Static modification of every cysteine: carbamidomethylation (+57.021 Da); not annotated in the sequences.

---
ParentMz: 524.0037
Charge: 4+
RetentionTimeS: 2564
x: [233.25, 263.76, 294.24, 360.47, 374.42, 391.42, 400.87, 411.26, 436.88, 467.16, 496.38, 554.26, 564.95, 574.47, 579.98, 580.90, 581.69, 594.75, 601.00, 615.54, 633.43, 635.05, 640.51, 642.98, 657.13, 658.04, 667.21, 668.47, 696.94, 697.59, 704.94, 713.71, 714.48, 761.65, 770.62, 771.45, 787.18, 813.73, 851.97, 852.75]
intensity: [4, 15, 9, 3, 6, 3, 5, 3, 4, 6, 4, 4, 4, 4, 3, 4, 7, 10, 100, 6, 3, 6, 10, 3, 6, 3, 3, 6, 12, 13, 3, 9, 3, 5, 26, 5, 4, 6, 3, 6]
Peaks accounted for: 294.24 = b2, 554.26 = b4, 579.98 = y9 2+, 594.75 = y14-H2O 3+, 615.54 = y10 2+, 640.51 = b15 3+ or y15-H2O 3+, 668.47 = y5, 696.94 = y11 2+, 713.71 = b11 2+, 770.62 = y12 2+
Likeliest peptide: RHPYFYAPELLFFAKR with a calcium ion in place of two protons (+37.947 Da) (unlocalised) [0.90]
Protein: Albumin (ALB, P02768)

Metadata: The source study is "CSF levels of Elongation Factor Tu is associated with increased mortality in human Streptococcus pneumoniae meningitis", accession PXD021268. Organism: Homo sapiens. Cerebrospinal fluid from adults and adolescents with proven pneumococcal meningitis, sampled on hospital admission before antibiotics, was profiled by label-free quantitative proteomics for host and Streptococcus pneumoniae proteins. Protein levels were compared between patients who survived and those who died, and against published normal CSF proteomes. Sample conditions: material: cerebrospinal fluid; clinical group: pneumococcal meningitis; time: hospital admission, before antibiotics. Proteins were digested with trypsin. Acquisition details: instrument LTQ Orbitrap, fragmentation CID. Fragment tolerance: 0.5 m/z.